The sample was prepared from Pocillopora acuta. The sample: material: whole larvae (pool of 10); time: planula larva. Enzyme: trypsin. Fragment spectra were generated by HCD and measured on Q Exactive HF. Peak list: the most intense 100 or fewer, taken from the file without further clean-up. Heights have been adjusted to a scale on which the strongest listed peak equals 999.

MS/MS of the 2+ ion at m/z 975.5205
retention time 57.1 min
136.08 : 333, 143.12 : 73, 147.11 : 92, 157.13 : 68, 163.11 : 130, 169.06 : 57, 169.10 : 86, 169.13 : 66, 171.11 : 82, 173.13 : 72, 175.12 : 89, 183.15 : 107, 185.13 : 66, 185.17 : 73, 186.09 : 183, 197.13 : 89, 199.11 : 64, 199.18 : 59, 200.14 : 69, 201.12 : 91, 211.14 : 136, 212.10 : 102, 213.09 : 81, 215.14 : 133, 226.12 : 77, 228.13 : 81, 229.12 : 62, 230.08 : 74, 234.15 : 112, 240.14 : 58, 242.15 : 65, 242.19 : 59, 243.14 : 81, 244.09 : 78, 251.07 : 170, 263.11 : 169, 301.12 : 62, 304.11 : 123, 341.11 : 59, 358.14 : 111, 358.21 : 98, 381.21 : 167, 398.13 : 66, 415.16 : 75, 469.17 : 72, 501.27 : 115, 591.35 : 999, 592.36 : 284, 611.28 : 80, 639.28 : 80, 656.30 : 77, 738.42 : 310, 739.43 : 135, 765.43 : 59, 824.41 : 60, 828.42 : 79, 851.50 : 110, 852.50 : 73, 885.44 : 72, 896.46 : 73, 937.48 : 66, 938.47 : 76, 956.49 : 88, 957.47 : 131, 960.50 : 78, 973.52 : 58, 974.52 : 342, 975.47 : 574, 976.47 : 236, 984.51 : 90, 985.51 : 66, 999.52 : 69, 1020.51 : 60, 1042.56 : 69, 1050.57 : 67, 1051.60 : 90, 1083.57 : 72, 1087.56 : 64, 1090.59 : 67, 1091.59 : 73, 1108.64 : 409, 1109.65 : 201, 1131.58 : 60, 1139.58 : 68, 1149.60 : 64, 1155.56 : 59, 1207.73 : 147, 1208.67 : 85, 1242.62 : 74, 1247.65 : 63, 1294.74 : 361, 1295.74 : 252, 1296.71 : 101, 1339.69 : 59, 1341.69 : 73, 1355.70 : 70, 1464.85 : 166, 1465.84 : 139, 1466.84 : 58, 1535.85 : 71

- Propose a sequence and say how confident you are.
  GQNDAGLSVGSLLFPLFSK [very strong]

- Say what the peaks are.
  147.11  y1+
169.06  b2-NH3+
186.09  b2+
234.15  y2+
242.15  internal AGL
244.09  internal DAG
301.12  internal NDA
358.14  internal QND
358.21  internal LFP
381.21  y3+
398.13  b4-NH3+
415.16  b4+
469.17  b5-NH3+
591.35  y5+
592.36  y5+ isotope
639.28  b7-NH3+
656.30  b7+
738.42  y6+
739.43  y6+ isotope
851.50  y7+
852.50  y7+ isotope
1108.64  y10+
1109.65  y10+ isotope
1207.73  y11+
1294.74  y12+
1295.74  y12+ isotope
1341.69  b14-H2O+
1464.85  y14+
1465.84  y14+ isotope
1466.84  y14+ 2nd isotope

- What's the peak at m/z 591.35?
  m/z 591.35 = y5+; the last 5 residues (PLFSK), charge 1+.

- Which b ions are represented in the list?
  b2, b4 and b7.

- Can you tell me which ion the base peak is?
  It is y5+ at m/z 591.35: the last 5 residues (PLFSK), charge 1+.

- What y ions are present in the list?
  y1, y2, y3, y5, y6, y7, y10, y11, y12 and y14.